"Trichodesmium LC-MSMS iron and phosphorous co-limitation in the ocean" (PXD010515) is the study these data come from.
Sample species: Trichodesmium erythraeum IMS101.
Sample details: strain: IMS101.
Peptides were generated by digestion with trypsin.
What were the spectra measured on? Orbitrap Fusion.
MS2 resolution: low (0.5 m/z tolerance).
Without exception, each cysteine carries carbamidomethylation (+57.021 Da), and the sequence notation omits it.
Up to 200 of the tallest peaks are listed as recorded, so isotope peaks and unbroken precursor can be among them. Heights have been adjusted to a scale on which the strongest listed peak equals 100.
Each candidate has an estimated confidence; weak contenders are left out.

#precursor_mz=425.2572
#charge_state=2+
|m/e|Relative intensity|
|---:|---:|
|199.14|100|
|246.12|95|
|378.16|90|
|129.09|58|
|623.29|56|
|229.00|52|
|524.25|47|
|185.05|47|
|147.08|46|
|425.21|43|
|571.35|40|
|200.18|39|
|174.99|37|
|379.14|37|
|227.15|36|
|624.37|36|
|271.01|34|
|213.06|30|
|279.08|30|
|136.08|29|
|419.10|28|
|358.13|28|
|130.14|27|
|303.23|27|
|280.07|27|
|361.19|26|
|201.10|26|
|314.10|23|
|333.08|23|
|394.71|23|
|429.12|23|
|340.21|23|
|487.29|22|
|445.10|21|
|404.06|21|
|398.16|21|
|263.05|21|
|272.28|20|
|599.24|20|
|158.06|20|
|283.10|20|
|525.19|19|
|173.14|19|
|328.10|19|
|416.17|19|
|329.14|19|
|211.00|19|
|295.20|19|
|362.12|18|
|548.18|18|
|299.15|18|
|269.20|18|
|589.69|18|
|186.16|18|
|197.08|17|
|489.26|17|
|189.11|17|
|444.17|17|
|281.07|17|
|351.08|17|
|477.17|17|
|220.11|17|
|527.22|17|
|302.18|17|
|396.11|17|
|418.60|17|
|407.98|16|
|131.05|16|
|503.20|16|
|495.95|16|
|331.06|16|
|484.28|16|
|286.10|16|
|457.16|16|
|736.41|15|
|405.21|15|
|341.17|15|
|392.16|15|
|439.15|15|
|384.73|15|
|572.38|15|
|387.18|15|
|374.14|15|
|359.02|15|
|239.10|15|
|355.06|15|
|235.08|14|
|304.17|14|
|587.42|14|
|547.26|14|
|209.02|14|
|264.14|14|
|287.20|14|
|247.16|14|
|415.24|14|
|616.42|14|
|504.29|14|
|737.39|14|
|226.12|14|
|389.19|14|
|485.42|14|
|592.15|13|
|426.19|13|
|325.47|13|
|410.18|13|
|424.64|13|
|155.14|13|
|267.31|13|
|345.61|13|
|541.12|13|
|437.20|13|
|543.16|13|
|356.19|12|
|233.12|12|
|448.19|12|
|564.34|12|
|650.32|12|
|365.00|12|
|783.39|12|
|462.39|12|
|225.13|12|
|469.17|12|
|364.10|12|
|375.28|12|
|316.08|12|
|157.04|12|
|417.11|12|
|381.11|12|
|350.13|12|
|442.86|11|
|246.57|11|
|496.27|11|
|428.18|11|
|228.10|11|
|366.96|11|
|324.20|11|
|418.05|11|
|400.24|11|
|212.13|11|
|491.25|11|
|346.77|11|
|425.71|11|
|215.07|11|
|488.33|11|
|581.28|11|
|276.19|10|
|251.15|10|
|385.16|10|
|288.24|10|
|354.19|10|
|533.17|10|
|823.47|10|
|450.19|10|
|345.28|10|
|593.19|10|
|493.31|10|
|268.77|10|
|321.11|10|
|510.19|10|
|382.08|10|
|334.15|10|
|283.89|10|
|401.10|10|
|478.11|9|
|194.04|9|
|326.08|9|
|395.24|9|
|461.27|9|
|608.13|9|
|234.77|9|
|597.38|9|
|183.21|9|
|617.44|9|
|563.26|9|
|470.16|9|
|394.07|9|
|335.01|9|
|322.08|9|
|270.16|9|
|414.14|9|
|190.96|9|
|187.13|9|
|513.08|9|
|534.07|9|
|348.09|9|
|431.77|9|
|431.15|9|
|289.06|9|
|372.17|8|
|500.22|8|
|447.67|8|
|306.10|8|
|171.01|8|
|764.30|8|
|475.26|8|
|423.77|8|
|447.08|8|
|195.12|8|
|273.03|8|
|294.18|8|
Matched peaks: y1-H2O 129.09, immonium Y 136.08, y1 147.08, a2 199.14, b2 227.15, y3 361.19, b4 489.26, y4 524.25, y4 iso1 525.19, y5 623.29, y6 736.41
First choice: ILVYVDK [very likely]
Precursor mass error: -1.1 ppm | Intensity explained: 13% | Bonds covered: 5 of 6 | Source protein: histidine kinase (Tery_2216, Q112X9) | Position in protein: 554-560 | Taxon: Trichodesmium erythraeum | Measured neutral mass: 848.500 Da